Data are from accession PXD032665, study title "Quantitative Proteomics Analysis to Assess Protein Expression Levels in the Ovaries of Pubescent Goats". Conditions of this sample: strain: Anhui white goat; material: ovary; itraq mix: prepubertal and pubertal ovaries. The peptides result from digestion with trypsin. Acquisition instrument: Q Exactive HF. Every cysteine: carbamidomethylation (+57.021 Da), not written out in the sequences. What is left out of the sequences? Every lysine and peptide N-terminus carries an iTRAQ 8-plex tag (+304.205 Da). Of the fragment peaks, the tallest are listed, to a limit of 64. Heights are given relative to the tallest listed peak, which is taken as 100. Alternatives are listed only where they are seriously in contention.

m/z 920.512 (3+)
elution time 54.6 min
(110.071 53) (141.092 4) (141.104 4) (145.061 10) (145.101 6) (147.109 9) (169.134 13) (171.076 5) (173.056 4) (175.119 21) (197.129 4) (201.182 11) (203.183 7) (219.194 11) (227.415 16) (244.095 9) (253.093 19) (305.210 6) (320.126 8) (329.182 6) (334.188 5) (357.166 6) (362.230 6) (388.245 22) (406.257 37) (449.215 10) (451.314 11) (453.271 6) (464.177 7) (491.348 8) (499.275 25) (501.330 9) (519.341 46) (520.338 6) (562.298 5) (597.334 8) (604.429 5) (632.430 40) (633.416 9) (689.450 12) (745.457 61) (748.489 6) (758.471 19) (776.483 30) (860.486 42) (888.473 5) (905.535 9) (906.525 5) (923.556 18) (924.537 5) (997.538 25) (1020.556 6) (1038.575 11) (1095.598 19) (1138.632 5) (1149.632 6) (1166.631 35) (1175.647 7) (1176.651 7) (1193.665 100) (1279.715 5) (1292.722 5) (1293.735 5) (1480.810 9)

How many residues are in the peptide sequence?
A total of 24 residues.

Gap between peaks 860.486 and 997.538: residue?
For a gap of 137.052, the match is histidine (H), with residue mass 137.059.

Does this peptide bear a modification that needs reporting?
Yes (deamidation on N7).

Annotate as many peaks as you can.
y1 = 175.119; y7 = 745.457; y8 = 860.486; y9 = 997.538; y9^2+ = 499.275; y11 = 1193.665; y11^2+ = 597.334; y12 = 1292.722; y14 = 1480.810; b1 = 406.257; b2 = 519.341; b3 = 632.430; b4 = 689.450; b5 = 776.483; b6 = 923.556; b7 = 1038.575; b8 = 1095.598; b9 = 1166.631; b10 = 1279.715; y11-H2O = 1175.647; y11-NH3 = 1176.651; b2-H2O = 501.330; b5-H2O = 758.471; b6-H2O = 905.535; b7-H2O = 1020.556; a2 = 491.348; a3 = 604.429; a5 = 748.489; int. GS = 145.061; int. VP-CO = 169.134; int. N(deam)G = 173.056; int. VP = 197.129; int. N(deam)GA = 244.095; int. HD = 253.093; int. FN(deam)G = 320.126; int. GALS = 329.182; int. PVH = 334.188; int. PVHD = 449.215; int. PVHDL = 562.298; imm. H = 110.071; whole tag = 305.210; y12 isotope = 1293.735

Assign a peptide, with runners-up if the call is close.
TIIGSFN(deam)GALSTVPVHDLGSTVIR
How sure: 98%

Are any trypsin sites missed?
None were missed.

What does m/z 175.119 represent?
Peak at m/z 175.119, assigned y1: the last residue (R), charge 1+.

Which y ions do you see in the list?
y1, y7, y8, y9, y11, y12 and y14.

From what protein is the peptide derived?
Acetyl-CoA acetyltransferase 2 (ACAT2, A0A452F099), residues 16 to 39; number of other genes with the same peptide: 2.